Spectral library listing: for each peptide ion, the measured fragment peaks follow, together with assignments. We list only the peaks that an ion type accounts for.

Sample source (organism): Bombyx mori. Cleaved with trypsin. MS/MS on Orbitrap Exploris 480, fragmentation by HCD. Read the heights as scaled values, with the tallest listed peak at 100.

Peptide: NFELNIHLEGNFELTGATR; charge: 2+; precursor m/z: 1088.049
158.0927 5 y1-NH3
175.1192 42 y1
223.1569 7 int(IH-CO)
228.1348 7 int(LN)
234.1227 23 a2
251.1509 12 int(IH)
262.1187 57 b2
276.1677 5 y2
277.1183 5 int(FE)
339.1669 4 int(ELN-H2O)
357.1765 8 int(ELN)
365.1952 6 int(NIH)
374.1375 6 b3-NH3
391.1612 50 b3
404.2295 11 y4
487.2226 5 b4-NH3
504.2456 21 b4
505.2745 15 y5
601.2575 8 b5-NH3
618.2913 15 b5
703.3759 5 a6
713.3622 4 b6-H2O
714.3607 8 y13-NH3^2+
722.8618 21 y13^2+
731.3759 20 b6
747.4018 7 y7
836.4337 6 y15^2+
851.4094 9 b7-NH3
868.4346 29 b7
892.9753 9 y16^2+
894.4781 9 y8
953.5217 4 a8
957.4915 6 y17^2+
981.5211 13 b8
1008.5045 7 y9
1065.5359 47 y10
1079.5422 20 p-NH3^2+
1110.5717 8 b9
1167.5748 4 b10
1176.5687 7 y11-H2O
1177.5529 6 y11-NH3
1194.5782 70 y11
1281.6146 6 b11
1307.6602 63 y12
1427.7007 6 y13-NH3
1428.6895 7 b12
1444.7213 100 y13
1557.7959 17 y14
1558.7880 21 y14 M+1
1671.8511 21 y15
1784.9391 9 y16
Conf.: near certain

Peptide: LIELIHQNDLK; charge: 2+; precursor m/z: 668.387
147.1131 48 y1
199.1808 100 a2
227.1758 49 b2
242.1864 4 y2-H2O
260.1971 38 y2
356.2186 43 b3
469.3031 13 b4
489.2685 10 y4
495.1964 15 int(HQND)
599.3137 5 y5-H2O
617.3278 13 y5
736.3793 5 y6-H2O
754.3862 34 y6
867.4716 13 y7
980.5488 6 y8
1076.5680 5 b9
1109.5931 9 y9
Conf.: near certain

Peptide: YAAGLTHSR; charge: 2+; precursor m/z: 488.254
110.0713 62 H immonium
112.0871 20 R-NH3 immonium
136.0759 100 Y immonium
158.0930 19 y1-NH3
175.1192 85 y1
207.1127 57 a2
235.1083 26 b2
245.1278 12 y2-NH3
262.1555 30 y2
371.2058 15 y7^2+
399.2121 7 y3
500.2604 17 y4
613.3402 8 y5
670.3611 27 y6
741.4039 58 y7
812.4450 14 y8
Conf.: near certain

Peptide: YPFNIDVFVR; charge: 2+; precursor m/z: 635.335
136.0759 88 Y immonium
158.0929 6 y1-NH3
175.1192 52 y1
200.1405 6 int(NI-CO)
217.1339 52 int(PF-CO)
228.1353 3 int(NI)
233.1288 42 a2
245.1284 24 int(PF)
257.1626 6 y2-NH3
261.1238 27 b2
262.1199 12 int(FN)
274.1902 4 y2
359.1711 22 int(PFN)
390.1813 5 b3-H2O
404.2324 5 y3-NH3
408.1909 8 b3
421.2574 12 y3
472.2578 4 int(PFNI)
520.3249 43 y4
522.2410 5 b4
545.2973 6 y9-NH3^2+
553.8032 18 y9^2+
748.4352 36 y6
845.4496 8 y7-NH3
862.4797 90 y7
992.5228 6 y8-NH3
1009.5483 100 y8
1106.6029 20 y9
Conf.: near certain